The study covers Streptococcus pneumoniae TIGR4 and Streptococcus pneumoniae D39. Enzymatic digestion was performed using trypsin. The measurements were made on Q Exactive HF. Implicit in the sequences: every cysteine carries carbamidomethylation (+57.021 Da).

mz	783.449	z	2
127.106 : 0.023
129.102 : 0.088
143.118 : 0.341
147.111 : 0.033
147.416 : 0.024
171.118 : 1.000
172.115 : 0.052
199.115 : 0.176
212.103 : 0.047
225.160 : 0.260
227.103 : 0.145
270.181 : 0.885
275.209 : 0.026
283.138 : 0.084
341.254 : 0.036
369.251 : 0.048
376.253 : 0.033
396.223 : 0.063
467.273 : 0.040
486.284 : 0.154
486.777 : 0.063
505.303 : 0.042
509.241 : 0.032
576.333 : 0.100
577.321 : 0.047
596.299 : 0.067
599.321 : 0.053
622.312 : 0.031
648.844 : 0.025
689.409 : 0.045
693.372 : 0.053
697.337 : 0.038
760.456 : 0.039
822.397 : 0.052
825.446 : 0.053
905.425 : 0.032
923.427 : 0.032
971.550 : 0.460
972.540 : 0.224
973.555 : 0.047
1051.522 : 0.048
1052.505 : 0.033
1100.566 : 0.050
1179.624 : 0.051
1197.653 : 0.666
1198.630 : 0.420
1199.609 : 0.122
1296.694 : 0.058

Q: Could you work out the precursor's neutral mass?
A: The expression (m/z − 1.00728) × 2 evaluates to 1564.883 Da.

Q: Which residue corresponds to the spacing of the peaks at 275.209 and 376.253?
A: Gap 101.044: threonine (T), residue mass 101.048.

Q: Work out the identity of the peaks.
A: 147.111 is y1, 275.209 is y2, 376.253 is y3, 505.303 is y4, 576.333 is y5, 689.409 is y6, 760.456 is y7, 971.550 is y9, 486.284 is y9²⁺, 1197.653 is y11, 599.321 is y11²⁺, 1296.694 is y12, 270.181 is b3, 369.251 is b4, 129.102 is y1-H2O, 1179.624 is y11-H2O, 972.540 is b10-H2O, 143.118 is a2, 341.254 is a4, 212.103 is int PN, 227.103 is int PE, 283.138 is int PNA, 396.223 is int PNAL, 596.299 is int PNALAE

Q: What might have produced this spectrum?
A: AVVVPEPNALAETKK
Conf.: 0.99
Lower-ranked matches: none found